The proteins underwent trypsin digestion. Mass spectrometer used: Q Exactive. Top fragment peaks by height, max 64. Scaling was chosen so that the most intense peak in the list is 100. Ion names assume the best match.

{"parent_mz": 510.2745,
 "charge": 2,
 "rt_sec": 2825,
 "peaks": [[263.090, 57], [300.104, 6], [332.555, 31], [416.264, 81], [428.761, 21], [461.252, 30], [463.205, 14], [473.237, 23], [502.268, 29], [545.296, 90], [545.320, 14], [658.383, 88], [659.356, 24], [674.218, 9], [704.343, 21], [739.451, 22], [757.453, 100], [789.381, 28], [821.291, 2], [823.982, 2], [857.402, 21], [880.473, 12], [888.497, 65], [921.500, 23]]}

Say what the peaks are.
y(4) = 416.26; y(5) = 545.30; y(6) = 658.38; y(7) = 757.45; y(8) = 888.50; b(2) = 263.09; y(7)-H2O = 739.45

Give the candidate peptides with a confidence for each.
MMVLEGALR
Probability: 99%

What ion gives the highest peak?
The m/z 757.453 peak is y(7), meaning the last 7 residues (VLEGALR), charge 1+.

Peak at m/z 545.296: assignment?
m/z 545.296 corresponds to y(5), i.e. the last 5 residues (EGALR), charge 1+.

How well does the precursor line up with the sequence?
Referenced to the computed m/z of 510.2725, the error is +4.0 ppm.

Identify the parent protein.
Uncharacterized protein (CHLRE_18g749797v5, A0A2K3CNK3), residues 517 to 525.